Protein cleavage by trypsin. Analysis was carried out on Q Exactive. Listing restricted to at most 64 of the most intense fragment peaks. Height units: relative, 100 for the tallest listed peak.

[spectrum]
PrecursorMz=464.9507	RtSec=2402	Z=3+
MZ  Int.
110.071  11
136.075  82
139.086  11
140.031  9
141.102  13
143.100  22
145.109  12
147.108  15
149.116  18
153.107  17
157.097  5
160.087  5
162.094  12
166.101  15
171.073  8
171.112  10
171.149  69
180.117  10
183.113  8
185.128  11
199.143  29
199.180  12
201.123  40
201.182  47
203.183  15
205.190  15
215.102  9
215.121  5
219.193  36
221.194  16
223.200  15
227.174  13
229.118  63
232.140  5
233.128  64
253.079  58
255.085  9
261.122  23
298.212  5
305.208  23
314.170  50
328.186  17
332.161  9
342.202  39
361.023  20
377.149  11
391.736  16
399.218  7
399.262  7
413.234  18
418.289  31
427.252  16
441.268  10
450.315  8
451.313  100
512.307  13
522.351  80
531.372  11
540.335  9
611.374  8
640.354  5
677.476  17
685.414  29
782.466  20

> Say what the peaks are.
m/z 451.313: y1 +K(itraq8)
m/z 522.351: y2 +A
m/z 685.414: y3 +Y
m/z 782.466: y4 +P
m/z 391.736: y4^2
m/z 199.143: b2 +VV
m/z 314.170: b3 +D
m/z 427.252: b4 +L
m/z 540.335: b5 +L
m/z 611.374: b6 +A
m/z 171.149: a2
m/z 298.212: internal LLA
m/z 328.186: internal VDL
m/z 332.161: internal APY
m/z 342.202: internal DLL
m/z 413.234: internal DLLA
m/z 441.268: internal VDLL
m/z 136.075: Imm-Y
m/z 305.208: cleaved tag

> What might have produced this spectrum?
VVDLLAPYAK(itraq8) [firm]

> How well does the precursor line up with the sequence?
Using the theoretical m/z of 464.9516, one obtains an error of -2.0 ppm.